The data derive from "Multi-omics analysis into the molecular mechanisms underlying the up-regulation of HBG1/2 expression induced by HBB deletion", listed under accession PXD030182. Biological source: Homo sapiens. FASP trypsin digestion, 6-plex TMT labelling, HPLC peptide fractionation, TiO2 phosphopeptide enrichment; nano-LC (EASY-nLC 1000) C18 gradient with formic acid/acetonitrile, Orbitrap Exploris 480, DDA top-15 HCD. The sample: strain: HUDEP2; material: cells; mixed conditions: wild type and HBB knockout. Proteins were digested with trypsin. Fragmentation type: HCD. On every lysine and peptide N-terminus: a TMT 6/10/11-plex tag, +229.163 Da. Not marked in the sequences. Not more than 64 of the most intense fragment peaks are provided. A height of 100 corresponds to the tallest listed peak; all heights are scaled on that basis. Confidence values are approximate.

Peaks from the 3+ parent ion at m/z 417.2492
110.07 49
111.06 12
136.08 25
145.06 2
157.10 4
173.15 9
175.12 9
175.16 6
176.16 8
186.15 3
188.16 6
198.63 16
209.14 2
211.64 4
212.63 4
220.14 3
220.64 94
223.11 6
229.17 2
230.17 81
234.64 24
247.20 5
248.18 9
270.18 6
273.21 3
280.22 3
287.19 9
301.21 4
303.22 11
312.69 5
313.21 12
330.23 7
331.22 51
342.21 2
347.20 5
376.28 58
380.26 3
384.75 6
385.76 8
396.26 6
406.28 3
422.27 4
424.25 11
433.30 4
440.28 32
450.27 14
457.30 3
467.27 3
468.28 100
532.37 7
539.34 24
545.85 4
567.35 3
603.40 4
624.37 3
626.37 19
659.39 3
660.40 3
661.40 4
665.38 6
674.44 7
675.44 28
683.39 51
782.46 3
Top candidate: THVGSYK
Estimated probability: 0.99
Molecular formula: C51[13C]8H94N12[15N]2O15
Theoretical neutral mass: 1248.7232 Da
Precursor mass error: +2.0 ppm
Intensity explained: 62%
Backbone bonds with an ion: 6 of 6
Observed mass: 1248.726 Da
Annotated peaks: 376.28 is y1; 539.34 is y2; 626.37 is y3; 683.39 is y4; 782.46 is y5; 331.22 is b1; 468.28 is b2; 234.64 is b2^2; 567.35 is b3; 624.37 is b4; 312.69 is b4^2; 665.38 is y4-H2O; 450.27 is b2-H2O; 347.20 is b5-H2O^2; 303.22 is a1; 440.28 is a2; 145.06 is int GS; 157.10 is int VG; 110.07 is immonium H; 136.08 is immonium Y; 230.17 is intact tag